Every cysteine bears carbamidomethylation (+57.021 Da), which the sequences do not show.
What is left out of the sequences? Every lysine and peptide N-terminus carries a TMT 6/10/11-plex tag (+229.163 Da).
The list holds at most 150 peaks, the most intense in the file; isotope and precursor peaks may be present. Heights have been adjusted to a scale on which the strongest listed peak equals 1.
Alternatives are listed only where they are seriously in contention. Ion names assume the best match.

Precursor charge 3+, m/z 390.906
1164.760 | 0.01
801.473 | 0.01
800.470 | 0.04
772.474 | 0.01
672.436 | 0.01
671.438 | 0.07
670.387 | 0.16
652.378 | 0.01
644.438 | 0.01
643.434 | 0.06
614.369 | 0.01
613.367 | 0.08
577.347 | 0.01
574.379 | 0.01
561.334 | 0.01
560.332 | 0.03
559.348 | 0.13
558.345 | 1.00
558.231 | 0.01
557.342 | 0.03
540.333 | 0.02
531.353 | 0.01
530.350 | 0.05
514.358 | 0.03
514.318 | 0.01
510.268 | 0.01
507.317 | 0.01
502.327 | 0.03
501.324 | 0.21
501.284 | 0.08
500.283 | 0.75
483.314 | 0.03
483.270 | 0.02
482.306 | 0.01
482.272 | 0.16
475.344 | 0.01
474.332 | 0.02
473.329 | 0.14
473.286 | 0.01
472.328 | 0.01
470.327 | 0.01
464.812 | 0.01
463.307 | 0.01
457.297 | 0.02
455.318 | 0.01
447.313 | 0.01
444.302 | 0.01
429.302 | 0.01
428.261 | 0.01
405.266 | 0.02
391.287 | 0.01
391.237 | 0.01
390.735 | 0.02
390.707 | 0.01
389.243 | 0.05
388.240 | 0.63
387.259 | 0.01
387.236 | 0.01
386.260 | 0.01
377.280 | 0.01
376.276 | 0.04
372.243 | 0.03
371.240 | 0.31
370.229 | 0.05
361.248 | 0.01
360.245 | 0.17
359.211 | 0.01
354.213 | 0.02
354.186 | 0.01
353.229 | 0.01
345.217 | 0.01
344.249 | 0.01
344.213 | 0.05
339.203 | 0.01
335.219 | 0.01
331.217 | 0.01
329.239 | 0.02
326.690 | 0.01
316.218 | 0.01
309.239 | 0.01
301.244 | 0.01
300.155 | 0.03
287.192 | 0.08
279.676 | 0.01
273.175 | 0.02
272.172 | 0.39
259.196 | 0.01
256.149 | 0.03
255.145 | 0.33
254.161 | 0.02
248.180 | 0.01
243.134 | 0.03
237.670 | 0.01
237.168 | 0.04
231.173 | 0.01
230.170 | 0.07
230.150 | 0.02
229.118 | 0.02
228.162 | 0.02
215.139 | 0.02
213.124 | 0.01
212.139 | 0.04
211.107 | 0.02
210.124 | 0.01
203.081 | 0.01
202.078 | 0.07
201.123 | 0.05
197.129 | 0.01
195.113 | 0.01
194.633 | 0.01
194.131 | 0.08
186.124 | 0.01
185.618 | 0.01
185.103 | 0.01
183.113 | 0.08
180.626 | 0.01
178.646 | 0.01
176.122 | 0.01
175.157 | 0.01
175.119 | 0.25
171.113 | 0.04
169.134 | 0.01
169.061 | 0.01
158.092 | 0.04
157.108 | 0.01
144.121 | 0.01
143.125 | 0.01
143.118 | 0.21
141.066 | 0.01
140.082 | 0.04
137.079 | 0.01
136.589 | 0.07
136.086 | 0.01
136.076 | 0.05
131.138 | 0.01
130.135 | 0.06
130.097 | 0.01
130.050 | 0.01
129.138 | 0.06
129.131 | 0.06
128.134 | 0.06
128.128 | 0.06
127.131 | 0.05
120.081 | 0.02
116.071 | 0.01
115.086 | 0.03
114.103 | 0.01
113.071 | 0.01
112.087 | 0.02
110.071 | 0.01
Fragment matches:
mz,ion
112.087,R-NH3 immonium
127.131,reporter
128.128,reporter
128.134,reporter
129.131,reporter
129.138,reporter
130.135,reporter
131.138,reporter
136.589,y2++
143.118,internal IG-CO
144.121,internal IG-CO isotope
157.108,y1-H2O
158.092,y1-NH3
169.134,internal VP-CO
171.113,internal IG
175.119,y1
176.122,y1 isotope
186.124,y3++
197.129,internal VP
201.123,internal EV-CO
211.107,internal EV-H2O
215.139,internal TI
229.118,internal EV
230.170,tag ion
231.173,tag ion isotope
243.134,internal IE
254.161,y2-H2O
255.145,y2-NH3
256.149,y2-NH3 isotope
259.196,a1
272.172,y2
273.175,y2 isotope
287.192,b1
300.155,internal GIE
326.690,y6-H2O++
353.229,y3-H2O
354.213,y3-NH3
360.245,a2
361.248,a2 isotope
370.229,b2-H2O
371.240,y3
372.243,y3 isotope
388.240,b2
389.243,b2 isotope
473.329,a3
474.332,a3 isotope
482.272,y4-H2O
483.314,b3-H2O
500.283,y4
501.284,y4 isotope
501.324,b3
502.327,b3 isotope
530.350,a4
531.353,a4 isotope
540.333,b4-H2O
558.345,b4
559.348,b4 isotope
613.367,y5
614.369,y5 isotope
652.378,y6-H2O
670.387,y6
772.474,a6
800.470,b6
801.473,b6 isotope
Best candidate: GTIGIEVPR 0.99
Modifications: only the fixed ones
Chemical formula: C49[13C]4H92N13[15N]O15
Monoisotopic mass: 1169.6971 Da
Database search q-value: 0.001

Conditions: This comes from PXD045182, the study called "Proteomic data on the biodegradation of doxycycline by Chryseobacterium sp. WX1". The sample was sourced from Chryseobacterium sp. P567. Sample details: strain: WX1; material: cells; time: 24 h; medium: doxycycline degradation medium. Proteins were proteolysed with trypsin. Acquisition: HCD on Orbitrap Exploris 480.